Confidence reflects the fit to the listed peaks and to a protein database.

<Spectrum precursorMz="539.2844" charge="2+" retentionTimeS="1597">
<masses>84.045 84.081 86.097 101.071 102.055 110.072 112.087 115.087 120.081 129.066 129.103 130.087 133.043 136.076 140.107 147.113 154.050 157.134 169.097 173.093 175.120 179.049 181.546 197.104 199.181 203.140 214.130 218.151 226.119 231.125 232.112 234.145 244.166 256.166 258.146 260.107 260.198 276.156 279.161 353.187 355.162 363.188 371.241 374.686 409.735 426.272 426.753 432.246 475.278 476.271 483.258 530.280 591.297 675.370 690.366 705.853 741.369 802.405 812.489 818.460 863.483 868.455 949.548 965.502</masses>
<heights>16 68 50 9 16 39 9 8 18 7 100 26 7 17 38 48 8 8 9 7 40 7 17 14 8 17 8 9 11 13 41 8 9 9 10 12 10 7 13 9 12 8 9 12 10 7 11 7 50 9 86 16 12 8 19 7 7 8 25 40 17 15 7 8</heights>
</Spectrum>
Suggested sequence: C(cam)VKVDLSEK
Confidence: confident, 99%
PTMs: carbamidomethylation on C1 | Formula: C45H80N12O16S | Theoretical neutral mass: 1076.5536 Da | Precursor mass error: +0.6 ppm | Backbone bonds with an ion: 7 of 8 | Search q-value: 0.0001 | Protein: Matrin-3 (MATR3, P43243) | Position in protein: 563-571 | Species: Homo sapiens | Neutral mass: 1076.554 Da
Fragment matches: 84.045 -> imm E-H2O, 84.081 -> imm K-NH3, 86.097 -> imm L/I, 102.055 -> imm E, 129.103 -> y1-H2O, 130.087 -> y1-NH3, 133.043 -> a1, 147.113 -> y1, 232.112 -> a2, 258.146 -> y2-H2O, 260.107 -> b2, 276.156 -> y2, 363.188 -> y3, 409.735 -> y7(2+), 476.271 -> y4, 530.280 -> precursor-H2O(2+), 591.297 -> y5, 690.366 -> y6, 802.405 -> b7, 818.460 -> y7

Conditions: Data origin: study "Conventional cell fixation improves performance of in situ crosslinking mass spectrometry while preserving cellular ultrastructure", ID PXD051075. The study covers Escherichia coli and Homo sapiens. Digestion of the proteins employed trypsin. For these measurements the instrument was Orbitrap Eclipse and fragmentation was done by HCD.